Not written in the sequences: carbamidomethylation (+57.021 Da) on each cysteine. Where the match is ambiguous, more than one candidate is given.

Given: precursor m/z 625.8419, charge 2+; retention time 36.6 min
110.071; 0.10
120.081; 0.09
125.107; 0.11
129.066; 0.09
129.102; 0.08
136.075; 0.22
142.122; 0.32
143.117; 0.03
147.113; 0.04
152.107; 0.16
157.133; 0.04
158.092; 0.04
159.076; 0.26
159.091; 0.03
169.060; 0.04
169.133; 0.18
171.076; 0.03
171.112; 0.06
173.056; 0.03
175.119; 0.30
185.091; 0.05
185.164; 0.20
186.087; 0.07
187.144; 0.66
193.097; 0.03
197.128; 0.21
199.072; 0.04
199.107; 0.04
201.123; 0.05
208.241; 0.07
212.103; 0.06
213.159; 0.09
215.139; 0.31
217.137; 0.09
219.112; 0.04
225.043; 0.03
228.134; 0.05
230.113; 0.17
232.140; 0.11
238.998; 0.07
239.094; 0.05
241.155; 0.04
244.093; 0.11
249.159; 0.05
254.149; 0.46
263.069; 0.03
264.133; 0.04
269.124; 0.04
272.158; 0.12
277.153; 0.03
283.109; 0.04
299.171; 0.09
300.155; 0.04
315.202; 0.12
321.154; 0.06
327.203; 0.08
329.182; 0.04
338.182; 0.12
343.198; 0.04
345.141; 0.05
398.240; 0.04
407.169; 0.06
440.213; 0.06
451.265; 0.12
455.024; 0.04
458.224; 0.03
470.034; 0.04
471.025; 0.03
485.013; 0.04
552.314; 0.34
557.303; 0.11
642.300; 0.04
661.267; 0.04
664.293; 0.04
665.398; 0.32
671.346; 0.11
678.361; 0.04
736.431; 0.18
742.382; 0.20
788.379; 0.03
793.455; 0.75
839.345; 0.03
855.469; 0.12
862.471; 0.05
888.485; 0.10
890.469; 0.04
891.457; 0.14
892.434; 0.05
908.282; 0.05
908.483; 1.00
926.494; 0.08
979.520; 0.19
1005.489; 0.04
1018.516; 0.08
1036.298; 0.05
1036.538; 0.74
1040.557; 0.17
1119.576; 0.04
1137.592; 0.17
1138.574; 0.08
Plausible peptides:
#1 LTGAN[Deamidated]GALTLYR 99%
Modified residues: deamidation on N5
Calculated mass: 1249.6667 Da
Precursor error: +2.1 ppm
Share of listed intensity explained: 62%
Measured neutral mass: 1249.669 Da
Assigned peaks: int. GA 129.066; imm(Y) 136.075; y1-NH3 158.092; int. TG 159.076; int. N[Deamidated]G 173.056; y1 175.119; a2 187.144; b2-H2O 197.128; int. TGA-H2O 212.103; b2 215.139; int. TGA 230.113; int. GAN[Deamidated] 244.093; int. LY-CO 249.159; b3-H2O 254.149; b3 272.158; int. LY 277.153; a4 315.202; y2-NH3 321.154; y2 338.182; b4 343.198; int. TGAN[Deamidated] 345.141; b5-H2O 440.213; y3 451.265; b5 458.224; y4 552.314; y5 665.398; y6 736.431; y7 793.455; y8-H2O 890.469; y8-NH3 891.457; y8 908.483; y9 979.520; y10 1036.538; y11-H2O 1119.576; y11 1137.592

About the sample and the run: Proteins were proteolysed with trypsin. Data were collected with HCD fragmentation on Q Exactive.